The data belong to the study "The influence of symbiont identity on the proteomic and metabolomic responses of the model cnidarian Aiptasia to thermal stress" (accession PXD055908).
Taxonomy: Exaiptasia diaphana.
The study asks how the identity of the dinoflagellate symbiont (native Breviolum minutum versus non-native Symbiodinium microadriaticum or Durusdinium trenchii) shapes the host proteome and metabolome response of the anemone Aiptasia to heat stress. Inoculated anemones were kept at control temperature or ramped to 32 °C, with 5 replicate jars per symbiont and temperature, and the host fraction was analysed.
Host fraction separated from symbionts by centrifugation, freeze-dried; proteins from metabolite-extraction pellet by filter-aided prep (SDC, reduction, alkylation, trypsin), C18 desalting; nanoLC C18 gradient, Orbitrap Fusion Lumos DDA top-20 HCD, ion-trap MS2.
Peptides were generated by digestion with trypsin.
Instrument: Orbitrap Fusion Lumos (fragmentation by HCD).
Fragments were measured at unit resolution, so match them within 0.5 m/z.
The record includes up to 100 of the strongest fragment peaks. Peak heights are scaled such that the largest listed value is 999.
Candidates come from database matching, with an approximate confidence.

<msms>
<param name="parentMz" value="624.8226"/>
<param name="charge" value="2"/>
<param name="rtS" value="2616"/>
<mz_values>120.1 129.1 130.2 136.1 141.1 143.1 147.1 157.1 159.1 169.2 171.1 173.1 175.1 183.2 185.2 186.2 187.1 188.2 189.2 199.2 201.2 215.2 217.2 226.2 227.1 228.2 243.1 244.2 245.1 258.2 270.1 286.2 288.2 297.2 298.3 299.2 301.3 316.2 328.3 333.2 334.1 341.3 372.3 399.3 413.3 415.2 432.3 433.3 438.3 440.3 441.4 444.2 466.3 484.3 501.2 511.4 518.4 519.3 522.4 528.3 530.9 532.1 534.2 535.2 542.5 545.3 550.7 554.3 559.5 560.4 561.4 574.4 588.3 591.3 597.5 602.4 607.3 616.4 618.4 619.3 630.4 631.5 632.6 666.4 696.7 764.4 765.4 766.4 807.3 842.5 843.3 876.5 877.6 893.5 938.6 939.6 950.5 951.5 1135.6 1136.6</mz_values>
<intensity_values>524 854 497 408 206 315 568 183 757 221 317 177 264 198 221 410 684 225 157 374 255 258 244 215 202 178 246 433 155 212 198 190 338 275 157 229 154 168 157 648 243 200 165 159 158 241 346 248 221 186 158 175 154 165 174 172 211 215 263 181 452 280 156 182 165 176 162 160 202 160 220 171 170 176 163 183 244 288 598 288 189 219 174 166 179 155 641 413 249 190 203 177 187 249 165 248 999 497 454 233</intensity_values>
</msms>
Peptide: LGQGQFGEVWK (very strong)
Elemental formula: C58H85N15O16 | Calculated mass: 1247.6299 Da | Error: +0.6 ppm | Taxon: Exaiptasia diaphana
Matched peaks: 950.5 is y8; 129.1 is y1-18; 159.1 is imm(W); 333.2 is y2; 765.4 is y6; 618.4 is y5; 147.1 is y1; 120.1 is imm(F); 951.5 is y8 isotope; 1135.6 is y10; 766.4 is y6 isotope; 432.3 is y3; 171.1 is b2; 143.1 is a2; 619.3 is y5 isotope; 893.5 is y7; 1136.6 is y10 isotope; 299.2 is b3; 561.4 is y4; 316.2 is y2-17; 484.3 is b5; 328.3 is a4; 466.3 is b5-18